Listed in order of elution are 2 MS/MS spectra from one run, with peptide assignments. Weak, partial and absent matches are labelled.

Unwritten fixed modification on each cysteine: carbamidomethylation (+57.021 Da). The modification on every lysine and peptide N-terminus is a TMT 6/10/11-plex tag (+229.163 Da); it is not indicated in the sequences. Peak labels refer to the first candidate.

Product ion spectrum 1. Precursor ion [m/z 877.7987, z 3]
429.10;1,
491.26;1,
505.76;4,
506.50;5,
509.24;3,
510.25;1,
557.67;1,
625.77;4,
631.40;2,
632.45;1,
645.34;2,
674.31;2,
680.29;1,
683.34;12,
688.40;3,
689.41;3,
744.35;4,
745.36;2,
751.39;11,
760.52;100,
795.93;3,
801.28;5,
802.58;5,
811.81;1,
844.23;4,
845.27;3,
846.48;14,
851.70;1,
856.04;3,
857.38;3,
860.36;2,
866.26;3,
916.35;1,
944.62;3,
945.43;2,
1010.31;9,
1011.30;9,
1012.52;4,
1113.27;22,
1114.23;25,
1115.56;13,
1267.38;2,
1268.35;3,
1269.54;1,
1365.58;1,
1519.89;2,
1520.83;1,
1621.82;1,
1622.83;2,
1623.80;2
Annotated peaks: {"y_9++": 505.76, "y_4": 631.40, "y_4 isotope": 632.45, "b_5": 645.34, "y_13++ or b_14++": 683.34, "y_5": 688.40, "b_6": 744.35, "b_6 isotope": 745.36, "y_15-NH3++ or y_15-H2O++": 751.39, "b_7": 801.28, "a_8": 844.23, "y_20++": 944.62, "y_9": 1010.31, "b_11": 1113.27}
Proposed sequence: GETGAVGAP(+15.99)GAPGPP(+15.99)GSPGPAGPTGK, probability 25% or GETGAVGAP(+15.99)GAP(+15.99)GPPGSPGPAGPTGK, probability 5%
The site of the modification is ambiguous.

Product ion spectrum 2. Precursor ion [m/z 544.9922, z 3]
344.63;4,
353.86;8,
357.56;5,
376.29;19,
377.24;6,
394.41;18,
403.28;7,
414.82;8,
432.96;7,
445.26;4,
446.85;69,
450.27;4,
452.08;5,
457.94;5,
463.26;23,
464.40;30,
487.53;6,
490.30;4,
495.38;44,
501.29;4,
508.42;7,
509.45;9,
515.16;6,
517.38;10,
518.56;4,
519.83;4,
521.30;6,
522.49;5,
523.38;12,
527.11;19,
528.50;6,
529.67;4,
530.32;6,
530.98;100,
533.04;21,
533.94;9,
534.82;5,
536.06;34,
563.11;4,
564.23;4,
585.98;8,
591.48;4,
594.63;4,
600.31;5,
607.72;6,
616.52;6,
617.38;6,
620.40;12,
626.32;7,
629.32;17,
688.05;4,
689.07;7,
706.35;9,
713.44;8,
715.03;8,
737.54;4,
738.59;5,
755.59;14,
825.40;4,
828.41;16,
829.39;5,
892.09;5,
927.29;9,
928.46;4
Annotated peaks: {"y_1": 376.29, "y_1 isotope": 377.24, "y_5-H2O++": 394.41, "y_5++": 403.28, "b_6++": 414.82, "y_2-H2O": 445.26, "y_2": 463.26, "b_7++": 464.40, "y_7++": 517.38, "b_4": 600.31, "b_10-H2O++": 620.40, "b_10++": 629.32, "y_4": 706.35, "b_5": 713.44, "b_6": 828.41, "b_6 isotope": 829.39}
Proposed sequence: IGSLIDVN(+0.98)QSK, probability 70% or IGSLIDVNQ(+0.98)SK, probability 30%
The site of the modification is ambiguous.

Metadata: The sample was sourced from Homo sapiens. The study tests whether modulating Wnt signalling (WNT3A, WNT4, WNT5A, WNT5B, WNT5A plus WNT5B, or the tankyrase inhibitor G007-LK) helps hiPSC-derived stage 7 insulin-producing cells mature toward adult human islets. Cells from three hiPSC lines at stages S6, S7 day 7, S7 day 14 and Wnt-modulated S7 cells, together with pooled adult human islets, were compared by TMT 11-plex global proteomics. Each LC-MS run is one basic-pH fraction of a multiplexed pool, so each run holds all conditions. Experimental condition: run type: fraction series; material: hiPSC-derived pancreatic endocrine cells and adult pancreatic islets (mixed in TMT pool); extract: basic pH reversed-phase peptide fraction. Cleaved with trypsin. Instrument: Orbitrap Fusion, CID. Fragment tolerance: 0.5 m/z.